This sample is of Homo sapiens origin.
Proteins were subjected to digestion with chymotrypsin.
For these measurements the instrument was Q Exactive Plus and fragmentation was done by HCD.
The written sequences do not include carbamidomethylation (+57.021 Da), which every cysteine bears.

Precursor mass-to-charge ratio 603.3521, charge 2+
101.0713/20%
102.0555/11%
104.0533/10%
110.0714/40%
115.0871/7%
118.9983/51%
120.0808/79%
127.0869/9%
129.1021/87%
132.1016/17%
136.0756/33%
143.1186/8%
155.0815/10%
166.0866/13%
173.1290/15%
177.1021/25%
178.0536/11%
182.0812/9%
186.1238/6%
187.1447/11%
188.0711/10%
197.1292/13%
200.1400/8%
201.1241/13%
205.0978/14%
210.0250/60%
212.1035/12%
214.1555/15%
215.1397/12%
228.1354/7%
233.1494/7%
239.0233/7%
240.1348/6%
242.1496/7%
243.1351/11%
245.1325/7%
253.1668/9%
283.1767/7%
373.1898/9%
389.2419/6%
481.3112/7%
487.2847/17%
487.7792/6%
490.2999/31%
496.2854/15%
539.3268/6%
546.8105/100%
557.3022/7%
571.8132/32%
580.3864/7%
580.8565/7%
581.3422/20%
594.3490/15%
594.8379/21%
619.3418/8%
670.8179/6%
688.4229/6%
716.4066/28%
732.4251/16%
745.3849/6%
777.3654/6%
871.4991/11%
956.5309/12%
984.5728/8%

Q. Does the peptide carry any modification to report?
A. No, none to report.

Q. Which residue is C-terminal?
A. Leucine or isoleucine (L/I).

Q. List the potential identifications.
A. GFIRLETRTL
Probability correct: 99%

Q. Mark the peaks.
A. 132.1016 [y1], 233.1494 [y2], 490.2999 [y4], 619.3418 [y5], 732.4251 [y6], 205.0978 [b2], 716.4066 [b6], 487.2847 [b8++], 215.1397 [y2-H2O], 871.4991 [y7-NH3], 984.5728 [y8-NH3], 956.5309 [b8-NH3], 177.1021 [a2], 594.3490 [parent-H2O++], 594.8379 [parent-NH3++], 102.0555 [imm. E], 120.0808 [imm. F]

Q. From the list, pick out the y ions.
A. y1, y2, y4, y5 and y6.